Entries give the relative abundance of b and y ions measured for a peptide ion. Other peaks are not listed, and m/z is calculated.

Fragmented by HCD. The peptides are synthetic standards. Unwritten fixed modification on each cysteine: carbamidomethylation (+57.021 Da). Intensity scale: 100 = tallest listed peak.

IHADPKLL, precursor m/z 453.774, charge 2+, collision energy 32
132.102: 8 (y1)
245.186: 28 (y2)
251.150: 97 (b2)
322.187: 23 (b3)
331.685: 49 (b6^2)
373.281: 11 (y3)
388.227: 11 (b7^2)
397.232: 39 (y7^2)
437.214: 100 (b4)
470.334: 75 (y4)
534.267: 9 (b5)
585.361: 3 (y5)
656.398: 10 (y6)
662.362: 19 (b6)
775.446: 2 (b7)
793.457: 5 (y7)

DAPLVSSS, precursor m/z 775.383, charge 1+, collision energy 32
187.071: 3 (b2)
193.082: 8 (y2)
284.124: 100 (b3)
379.182: 10 (y4)
397.208: 81 (b4)
496.277: 28 (b5)
583.309: 5 (b6)
589.319: 43 (y6)

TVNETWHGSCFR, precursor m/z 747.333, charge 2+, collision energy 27
175.119: 8 (y1)
201.123: 12 (b2)
315.166: 14 (b3)
322.187: 4 (y2)
444.209: 7 (b4)
482.218: 8 (y3)
525.732: 13 (y8^2)
545.257: 9 (b5)
569.250: 4 (y4)
590.254: 9 (y9^2)
626.271: 64 (y5)
647.275: 100 (y10^2)
696.809: 13 (y11^2)
731.336: 8 (b6)
763.330: 66 (y6)
868.395: 19 (b7)
925.416: 3 (b8)
949.410: 38 (y7)
1012.448: 3 (b9)
1050.457: 31 (y8)
1179.500: 8 (y9)
1293.543: 27 (y10)
1319.547: 3 (b11)

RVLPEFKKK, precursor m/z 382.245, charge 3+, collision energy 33
147.113: 7 (y1)
256.177: 43 (b2)
275.208: 17 (y2)
275.689: 7 (y4^2)
369.261: 100 (b3)
388.737: 3 (y6^2)
403.303: 9 (y3)
499.811: 1 (b8^2)
550.371: 13 (y4)
595.356: 24 (b5)
679.414: 6 (y5)
742.425: 4 (b6)
776.466: 5 (y6)
870.520: 3 (b7)

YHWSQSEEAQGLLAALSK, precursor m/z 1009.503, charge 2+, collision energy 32
147.113: 6 (y1)
234.145: 18 (y2)
301.130: 100 (b2)
347.229: 12 (y3)
418.266: 18 (y4)
487.209: 43 (b3)
489.303: 17 (y5)
574.241: 6 (b4)
602.387: 11 (y6)
652.271: 12 (b11^2)
702.299: 5 (b5)
708.813: 8 (b12^2)
715.471: 4 (y7)
765.355: 5 (b13^2)
772.493: 14 (y8)
789.331: 4 (b6)
800.873: 3 (b14^2)
900.551: 4 (y9)
918.374: 3 (b7)
927.971: 14 (y17^2)
971.588: 8 (y10)
1047.417: 9 (b8)
1100.631: 5 (y11)
1118.454: 6 (b9)
1229.674: 6 (y12)
1246.512: 5 (b10)
1303.534: 8 (b11)
1316.706: 13 (y13)
1416.618: 12 (b12)
1444.764: 6 (y14)
1529.702: 7 (b13)
1531.796: 26 (y15)
1600.739: 4 (b14)
1671.776: 4 (b15)
1717.875: 22 (y16)

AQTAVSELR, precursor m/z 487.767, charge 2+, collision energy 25
175.119: 2 (y1)
200.103: 45 (b2)
288.203: 7 (y2)
301.151: 10 (b3)
372.188: 4 (b4)
388.219: 2 (y7^2)
417.246: 3 (y3)
452.248: 2 (y8^2)
471.256: 2 (b5)
504.278: 28 (y4)
603.346: 27 (y5)
674.383: 30 (y6)
775.431: 100 (y7)

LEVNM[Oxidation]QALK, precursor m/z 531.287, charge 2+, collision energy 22
147.113: 15 (y1)
243.134: 100 (b2)
260.197: 8 (y2)
331.234: 5 (y3)
342.202: 12 (b3)
410.223: 32 (y7^2)
456.245: 2 (b4)
459.293: 5 (y4)
474.745: 9 (y8^2)
603.281: 2 (b5)
606.328: 6 (y5)
720.371: 35 (y6)
731.339: 2 (b6)
802.376: 4 (b7)
819.439: 81 (y7)
915.460: 6 (b8)
948.482: 10 (y8)

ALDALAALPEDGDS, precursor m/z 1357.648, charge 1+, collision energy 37
185.128: 46 (b2)
221.077: 14 (y2)
300.155: 100 (b3)
371.193: 84 (b4)
393.125: 21 (y4)
484.277: 21 (b5)
522.168: 12 (y5)
555.314: 27 (b6)
619.221: 50 (y6)
626.351: 8 (b7)
732.305: 5 (y7)

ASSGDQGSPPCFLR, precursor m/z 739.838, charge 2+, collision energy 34
159.076: 5 (b2)
175.119: 12 (y1)
288.203: 4 (y2)
418.157: 4 (b5)
435.271: 6 (y3)
546.215: 1 (b6)
595.302: 4 (y4)
692.355: 20 (y5)
789.408: 100 (y6)
876.440: 20 (y7)
933.461: 48 (y8)
1061.520: 15 (y9)
1176.547: 5 (y10)
1233.568: 5 (y11)
1320.600: 3 (y12)

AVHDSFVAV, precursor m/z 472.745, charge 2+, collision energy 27
118.086: 54 (y1)
171.113: 5 (b2)
189.123: 77 (y2)
288.192: 1 (y3)
308.172: 6 (b3)
329.153: 2 (b6^2)
378.687: 5 (b7^2)
414.206: 2 (b8^2)
423.199: 7 (b4)
510.231: 10 (b5)
657.299: 75 (b6)
756.367: 100 (b7)
827.405: 55 (b8)